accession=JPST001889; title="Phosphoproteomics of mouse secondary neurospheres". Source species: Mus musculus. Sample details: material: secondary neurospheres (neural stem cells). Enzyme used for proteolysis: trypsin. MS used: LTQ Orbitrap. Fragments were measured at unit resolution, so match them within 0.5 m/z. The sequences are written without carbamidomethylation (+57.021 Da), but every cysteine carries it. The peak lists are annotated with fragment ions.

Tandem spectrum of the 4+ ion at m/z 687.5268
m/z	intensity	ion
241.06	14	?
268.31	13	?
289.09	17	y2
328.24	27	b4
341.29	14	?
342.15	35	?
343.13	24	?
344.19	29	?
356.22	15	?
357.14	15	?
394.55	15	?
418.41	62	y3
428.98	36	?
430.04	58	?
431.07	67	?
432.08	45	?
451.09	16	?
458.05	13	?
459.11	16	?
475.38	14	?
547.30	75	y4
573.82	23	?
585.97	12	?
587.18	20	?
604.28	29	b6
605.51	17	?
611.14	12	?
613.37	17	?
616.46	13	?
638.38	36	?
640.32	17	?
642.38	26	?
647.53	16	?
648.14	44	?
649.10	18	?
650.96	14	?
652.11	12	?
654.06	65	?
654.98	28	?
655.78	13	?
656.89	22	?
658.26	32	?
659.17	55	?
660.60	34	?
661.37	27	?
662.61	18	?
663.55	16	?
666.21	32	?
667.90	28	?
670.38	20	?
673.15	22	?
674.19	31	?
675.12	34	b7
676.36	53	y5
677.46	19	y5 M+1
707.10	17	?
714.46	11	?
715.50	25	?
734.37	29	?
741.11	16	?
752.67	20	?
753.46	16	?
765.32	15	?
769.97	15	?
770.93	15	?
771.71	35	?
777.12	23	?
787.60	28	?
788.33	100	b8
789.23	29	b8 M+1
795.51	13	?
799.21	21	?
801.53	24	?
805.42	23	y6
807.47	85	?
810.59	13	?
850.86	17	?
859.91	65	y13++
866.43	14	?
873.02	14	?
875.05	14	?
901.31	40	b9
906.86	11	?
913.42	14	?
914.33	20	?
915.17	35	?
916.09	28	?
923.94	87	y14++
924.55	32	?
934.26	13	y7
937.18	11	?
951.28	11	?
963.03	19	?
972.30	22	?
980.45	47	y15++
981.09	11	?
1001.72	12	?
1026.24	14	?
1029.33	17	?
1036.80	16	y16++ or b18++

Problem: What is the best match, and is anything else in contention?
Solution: GGNVFEALIQDDS(ph)EEEEEEEENR
Conf.: 99%

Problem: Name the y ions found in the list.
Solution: y2, y3, y4, y5, y6, y7, y13, y14 and y15.

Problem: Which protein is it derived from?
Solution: ATP-binding cassette sub-family F member 1 (Abcf1, Q6P542), residues 126 to 148.

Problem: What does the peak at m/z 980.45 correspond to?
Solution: Ion: y15++. m/z: 980.45. Corresponds to the last 15 residues (IQDDSEEEEEEEENR), charge 2+.

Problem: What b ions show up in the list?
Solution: b4, b6, b7, b8 and b9.